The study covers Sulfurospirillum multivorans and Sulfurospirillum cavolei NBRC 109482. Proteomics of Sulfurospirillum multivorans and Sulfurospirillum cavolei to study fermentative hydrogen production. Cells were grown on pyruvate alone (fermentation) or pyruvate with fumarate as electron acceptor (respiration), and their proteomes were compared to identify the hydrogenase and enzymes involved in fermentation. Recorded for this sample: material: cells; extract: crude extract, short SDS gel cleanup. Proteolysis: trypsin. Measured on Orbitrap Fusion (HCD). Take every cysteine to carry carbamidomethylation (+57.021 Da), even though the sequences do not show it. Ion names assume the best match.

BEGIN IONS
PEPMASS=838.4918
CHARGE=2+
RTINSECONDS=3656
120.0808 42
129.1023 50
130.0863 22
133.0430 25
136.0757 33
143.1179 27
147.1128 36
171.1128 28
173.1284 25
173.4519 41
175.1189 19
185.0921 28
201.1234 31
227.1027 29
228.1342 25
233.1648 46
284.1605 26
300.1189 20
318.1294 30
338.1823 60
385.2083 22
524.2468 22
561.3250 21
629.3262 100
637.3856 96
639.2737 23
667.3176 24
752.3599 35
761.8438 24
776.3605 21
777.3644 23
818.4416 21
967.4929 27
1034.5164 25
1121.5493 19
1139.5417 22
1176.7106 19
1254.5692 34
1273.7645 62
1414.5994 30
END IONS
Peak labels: y11²⁺ (637.39), y11 (1273.76), y1-H2O (129.10), y1 (147.11), b2 (201.12), b3-H2O (284.16), a2 (173.13), y1-NH3 (130.09), b4-H2O (385.21), y10 (1176.71)
Best candidate: SLTTPPILQTIHNLK
Confidence in the match: 90%
Alternatives: none in contention
Mods: none
Error: +1.3 ppm
Backbone bonds with an ion: 4 of 14
Precursor neutral mass: 1674.969 Da
Stretches of unproven order: S1-L2, P6-L14